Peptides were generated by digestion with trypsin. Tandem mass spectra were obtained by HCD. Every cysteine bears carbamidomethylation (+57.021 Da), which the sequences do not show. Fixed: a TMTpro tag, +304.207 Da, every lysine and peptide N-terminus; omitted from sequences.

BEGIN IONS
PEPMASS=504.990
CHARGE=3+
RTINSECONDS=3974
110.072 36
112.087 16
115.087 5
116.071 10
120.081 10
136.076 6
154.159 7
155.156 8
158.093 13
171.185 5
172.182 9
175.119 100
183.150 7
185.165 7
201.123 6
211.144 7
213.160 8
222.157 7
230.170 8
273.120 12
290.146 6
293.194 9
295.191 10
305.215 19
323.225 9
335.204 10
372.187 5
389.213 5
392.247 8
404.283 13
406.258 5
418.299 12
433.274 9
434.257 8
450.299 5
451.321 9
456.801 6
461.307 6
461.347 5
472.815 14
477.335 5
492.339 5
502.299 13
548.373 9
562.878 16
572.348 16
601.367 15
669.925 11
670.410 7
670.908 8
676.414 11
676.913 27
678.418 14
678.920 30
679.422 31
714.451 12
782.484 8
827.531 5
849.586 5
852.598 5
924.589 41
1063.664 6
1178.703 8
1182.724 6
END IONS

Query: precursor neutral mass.
1511.948 Da, where the mass equals 3 times (m/z − 1.00728).

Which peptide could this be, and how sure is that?
QRPLLVLVDR (99%)

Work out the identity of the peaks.
immonium R-NH3 112.087
y1-NH3 158.093
y1 175.119
internal-PL-CO 183.150
internal-LV-CO 185.165
internal-PL 211.144
internal-LV 213.160
y2-NH3 273.120
y2 290.146
b2++ 295.191
whole tag 305.215
b3-NH3++ 335.204
y3-NH3 372.187
y3 389.213
b1 433.274
b5++ 456.801
y4 502.299
b7++ 562.878
b2-NH3 572.348
y5 601.367
b9++ 669.925
y6 714.451
b4-NH3 782.484
y7 827.531
y8 924.589
y9-NH3 1063.664